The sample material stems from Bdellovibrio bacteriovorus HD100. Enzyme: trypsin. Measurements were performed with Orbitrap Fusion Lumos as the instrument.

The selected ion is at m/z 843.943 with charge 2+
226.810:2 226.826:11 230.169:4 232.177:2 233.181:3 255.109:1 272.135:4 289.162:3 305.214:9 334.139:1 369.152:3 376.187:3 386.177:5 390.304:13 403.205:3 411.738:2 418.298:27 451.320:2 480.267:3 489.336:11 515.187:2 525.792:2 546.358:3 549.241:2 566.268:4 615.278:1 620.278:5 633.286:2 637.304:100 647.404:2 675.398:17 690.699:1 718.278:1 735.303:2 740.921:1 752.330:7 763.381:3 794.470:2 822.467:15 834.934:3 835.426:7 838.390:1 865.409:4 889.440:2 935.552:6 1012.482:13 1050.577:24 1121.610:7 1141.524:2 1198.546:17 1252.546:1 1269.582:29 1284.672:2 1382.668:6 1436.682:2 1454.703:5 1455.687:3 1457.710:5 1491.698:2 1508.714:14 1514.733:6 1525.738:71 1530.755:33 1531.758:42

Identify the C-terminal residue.
Arginine (R).

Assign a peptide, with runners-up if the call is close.
(+304.21)-LAGEFLDAYNNR
Certainty: high

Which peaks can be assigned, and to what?
289.162 y2
403.205 y3
566.268 y4
637.304 y5
752.330 y6
865.409 y7
1012.482 y8
1141.524 y9
1198.546 y10
1269.582 y11
418.298 b1
489.336 b2
546.358 b3
675.398 b4
822.467 b5
935.552 b6
1050.577 b7
1121.610 b8
1284.672 b9
272.135 y2-NH3
386.177 y3-NH3
549.241 y4-NH3
620.278 y5-NH3
735.303 y6-NH3
1252.546 y11-NH3
390.304 a1
647.404 a4
794.470 a5
834.934 parent-H2O 2+
835.426 parent-NH3 2+
334.139 int GEF
376.187 int FLD
305.214 tag ion

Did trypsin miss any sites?
None present.

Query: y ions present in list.
y2, y3, y4, y5, y6, y7, y8, y9, y10 and y11.

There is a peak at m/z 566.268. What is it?
m/z 566.268 corresponds to y4, i.e. the last 4 residues (YNNR), charge 1+.

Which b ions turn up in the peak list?
b1, b2, b3, b4, b5, b6, b7, b8 and b9.